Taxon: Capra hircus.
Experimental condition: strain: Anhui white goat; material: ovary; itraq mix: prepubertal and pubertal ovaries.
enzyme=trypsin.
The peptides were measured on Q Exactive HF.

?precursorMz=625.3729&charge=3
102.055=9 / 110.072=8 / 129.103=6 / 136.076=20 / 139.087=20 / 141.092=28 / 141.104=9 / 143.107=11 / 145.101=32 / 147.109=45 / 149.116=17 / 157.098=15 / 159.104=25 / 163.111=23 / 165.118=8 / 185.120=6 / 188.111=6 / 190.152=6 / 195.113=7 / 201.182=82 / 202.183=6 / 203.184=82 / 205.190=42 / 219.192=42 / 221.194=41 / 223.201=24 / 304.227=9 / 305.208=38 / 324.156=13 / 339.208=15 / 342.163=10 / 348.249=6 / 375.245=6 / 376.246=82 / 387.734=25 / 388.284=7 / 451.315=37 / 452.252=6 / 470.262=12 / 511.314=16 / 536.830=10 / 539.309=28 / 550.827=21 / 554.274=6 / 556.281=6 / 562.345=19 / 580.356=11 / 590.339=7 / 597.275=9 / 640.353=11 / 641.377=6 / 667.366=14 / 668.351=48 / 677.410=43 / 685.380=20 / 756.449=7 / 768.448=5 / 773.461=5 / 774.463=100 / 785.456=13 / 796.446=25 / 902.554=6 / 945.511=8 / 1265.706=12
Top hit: (+304.21)-AYEK(+304.21)PPEK(+304.21) [very high, 99%]
Modifications: an iTRAQ 8-plex tag on the N-terminus, an iTRAQ 8-plex tag on K4 and an iTRAQ 8-plex tag on K8 | Share of listed intensity explained: 40% | Cleavages seen: 7 of 7 | Protein's organism: Capra hircus | Residues whose order the peaks leave open: none
Interpreted peaks: 102.055 [imm. E], 136.076 [imm. Y], 305.208 [whole tag], 339.208 [y(3) 2+], 348.249 [a(1)], 376.246 [b(1)], 387.734 [y(4) 2+], 451.315 [y(1)], 511.314 [a(2)], 539.309 [b(2)], 550.827 [b(4) 2+], 562.345 [y(2)-H2O], 580.356 [y(2)], 640.353 [a(3)], 668.351 [b(3)], 677.410 [y(3)], 756.449 [y(4)-H2O], 774.463 [y(4)]